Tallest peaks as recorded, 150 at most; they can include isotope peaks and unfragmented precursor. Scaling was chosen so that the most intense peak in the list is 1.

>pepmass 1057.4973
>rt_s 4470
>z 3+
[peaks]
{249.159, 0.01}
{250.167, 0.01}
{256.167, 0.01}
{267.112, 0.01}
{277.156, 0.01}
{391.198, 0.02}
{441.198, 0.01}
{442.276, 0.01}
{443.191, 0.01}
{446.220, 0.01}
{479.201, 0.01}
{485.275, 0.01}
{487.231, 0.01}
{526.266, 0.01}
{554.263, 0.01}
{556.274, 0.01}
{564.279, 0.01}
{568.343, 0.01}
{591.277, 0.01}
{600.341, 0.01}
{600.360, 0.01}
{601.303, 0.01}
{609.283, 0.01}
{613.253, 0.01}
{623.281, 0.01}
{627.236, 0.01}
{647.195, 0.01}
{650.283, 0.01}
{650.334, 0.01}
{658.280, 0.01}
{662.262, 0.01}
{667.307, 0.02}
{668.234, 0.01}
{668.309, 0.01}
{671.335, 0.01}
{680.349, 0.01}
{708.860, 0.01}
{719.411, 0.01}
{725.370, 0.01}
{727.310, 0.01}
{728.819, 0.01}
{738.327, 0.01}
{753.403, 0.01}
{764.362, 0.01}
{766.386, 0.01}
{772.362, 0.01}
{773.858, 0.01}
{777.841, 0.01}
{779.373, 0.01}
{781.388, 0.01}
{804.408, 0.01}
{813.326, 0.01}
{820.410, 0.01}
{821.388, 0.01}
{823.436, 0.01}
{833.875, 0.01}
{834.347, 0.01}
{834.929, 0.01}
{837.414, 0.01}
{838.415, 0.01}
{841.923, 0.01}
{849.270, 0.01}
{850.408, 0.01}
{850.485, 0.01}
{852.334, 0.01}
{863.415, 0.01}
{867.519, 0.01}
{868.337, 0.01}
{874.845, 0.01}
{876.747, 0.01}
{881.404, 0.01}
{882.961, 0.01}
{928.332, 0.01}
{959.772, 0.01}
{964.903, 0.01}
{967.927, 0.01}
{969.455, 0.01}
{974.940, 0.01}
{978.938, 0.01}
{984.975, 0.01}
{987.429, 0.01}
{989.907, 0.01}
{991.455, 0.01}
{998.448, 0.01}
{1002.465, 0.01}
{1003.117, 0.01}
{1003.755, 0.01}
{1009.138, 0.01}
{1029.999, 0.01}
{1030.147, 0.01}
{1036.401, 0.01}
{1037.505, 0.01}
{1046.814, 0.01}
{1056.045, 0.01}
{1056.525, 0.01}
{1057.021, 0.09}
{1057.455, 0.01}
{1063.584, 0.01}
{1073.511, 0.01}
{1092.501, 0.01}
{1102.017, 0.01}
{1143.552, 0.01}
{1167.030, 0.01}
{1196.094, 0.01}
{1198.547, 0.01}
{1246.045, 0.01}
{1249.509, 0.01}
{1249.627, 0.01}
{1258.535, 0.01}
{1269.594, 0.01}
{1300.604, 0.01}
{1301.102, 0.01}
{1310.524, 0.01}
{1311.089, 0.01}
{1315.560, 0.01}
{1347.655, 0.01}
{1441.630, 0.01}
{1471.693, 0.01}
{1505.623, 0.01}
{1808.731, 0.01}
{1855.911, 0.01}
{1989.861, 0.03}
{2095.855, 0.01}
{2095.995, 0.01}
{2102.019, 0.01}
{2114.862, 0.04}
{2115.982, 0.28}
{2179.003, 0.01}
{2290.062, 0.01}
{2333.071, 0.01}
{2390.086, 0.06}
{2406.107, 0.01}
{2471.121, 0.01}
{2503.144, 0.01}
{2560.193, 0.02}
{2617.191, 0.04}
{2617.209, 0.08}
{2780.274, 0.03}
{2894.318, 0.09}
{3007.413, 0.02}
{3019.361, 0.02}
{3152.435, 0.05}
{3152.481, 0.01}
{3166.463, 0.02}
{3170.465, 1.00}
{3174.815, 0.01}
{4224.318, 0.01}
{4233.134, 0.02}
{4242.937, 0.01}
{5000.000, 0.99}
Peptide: YLNYGGIGMVIGHEITHGFDDDGRQYDK
Est. probability: 0.90
Chemical formula: C140H204N38O45S; Theoretical neutral mass: 3169.4563 Da; Precursor mass error: +4.3 ppm; Bond coverage: 14 of 27; Order taken from the database: G6-I7, V10-I11, G12-E14, I15-H17, F19-D21, G23-K28
Fragment ions: 249.159: a2, 277.156: b2, 391.198: b3, 526.266: a4, 554.263: b4, 658.280: y11^2+, 764.362: b7-NH3, 766.386: y6, 781.388: b7, 821.388: b8-NH3, 833.875: y14^2+, 881.404: y7, 969.455: b9, 1092.501: y19-H2O^2+, 1167.030: y20^2+, 1258.535: y10, 1300.604: b24-H2O^2+, 1301.102: b24-H2O^2+ isotope, 1315.560: y11, 1855.911: b17, 1989.861: y17, 2290.062: b21, 2333.071: y20, 2390.086: y21, 2560.193: y23, 2617.209: y24, 2780.274: y25, 2894.318: y26, 3007.413: y27, 3170.465: precursor

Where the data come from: Sample organism: Adineta vaga. The sample: material: whole animal soluble protein extract. The protease here was trypsin. Instrument | timsTOF Pro.